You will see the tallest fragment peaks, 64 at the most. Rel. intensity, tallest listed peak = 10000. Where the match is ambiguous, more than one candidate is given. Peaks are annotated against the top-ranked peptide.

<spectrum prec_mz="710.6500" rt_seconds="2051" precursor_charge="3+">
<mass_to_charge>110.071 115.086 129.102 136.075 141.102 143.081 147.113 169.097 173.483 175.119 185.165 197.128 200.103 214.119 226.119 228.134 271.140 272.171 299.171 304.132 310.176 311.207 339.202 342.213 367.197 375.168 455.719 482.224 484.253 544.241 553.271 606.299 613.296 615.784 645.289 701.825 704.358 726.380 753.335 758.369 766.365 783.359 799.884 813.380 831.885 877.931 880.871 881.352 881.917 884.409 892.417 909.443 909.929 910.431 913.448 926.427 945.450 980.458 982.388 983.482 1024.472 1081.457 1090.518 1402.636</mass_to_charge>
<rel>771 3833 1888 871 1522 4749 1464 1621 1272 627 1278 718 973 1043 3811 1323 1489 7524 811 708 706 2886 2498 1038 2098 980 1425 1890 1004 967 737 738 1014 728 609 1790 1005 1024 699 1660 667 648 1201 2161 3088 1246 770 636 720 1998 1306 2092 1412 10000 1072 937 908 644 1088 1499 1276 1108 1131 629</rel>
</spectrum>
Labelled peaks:
147.113: y1 +K
310.176: y2 +Y
367.197: y3 +G
482.224: y4 +N(deam)
645.289: y5 +Y
813.380: y7 +PA
910.431: y8 +P
455.719: y8(2+)
1024.472: y9 +N
880.871: y15(2+)
143.081: b2 +AA
214.119: b3 +A
271.140: b4 +G
129.102: y1-H2O
615.784: y11-H3PO4(2+)
1402.636: y13-H3PO4
701.825: y13-H3PO4(2+)
758.369: y14-H3PO4(2+)
831.885: y15-H3PO4(2+)
909.929: y17-H3PO4(2+)
945.450: y18-H3PO4(2+)
115.086: a2
141.102: internal PA-CO
169.097: internal PA
200.103: internal AAG
228.134: internal AGV
299.171: internal AAGV
304.132: internal GVM(ox)
375.168: internal AGVM(ox)
544.241: internal PPAYN(deam)
110.071: Imm-H
136.075: Imm-Y
Best candidate: AAAGVM(ox)ITAS(ph)HNPPAYN(deam)GYK (85%)
Modifications: oxidation on M6, phosphorylation on S10 and deamidation on N17
Calculated monoisotopic mass: 2128.9289 Da
Precursor error: -0.3 ppm
Intensity explained: 55%
Backbone bonds with an ion: 12 of 19
Protein match: phosphoglucomutase (alpha-D-glucose-1,6-bisphosphate-dependent) (K1I37_19615, T0BS99)
Location: 141-160
Taxon: Alicyclobacillus acidoterrestris
Precursor neutral mass: 2128.928 Da
Order taken from the database: M6-H11, P14-A15

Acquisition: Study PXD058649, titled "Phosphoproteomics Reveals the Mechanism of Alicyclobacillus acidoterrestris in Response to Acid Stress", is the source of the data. The sample was obtained from Alicyclobacillus acidoterrestris. Conditions of this sample: material: cells; medium: AAM medium. Digestion enzyme: trypsin. Instrument: Q Exactive HF, HCD.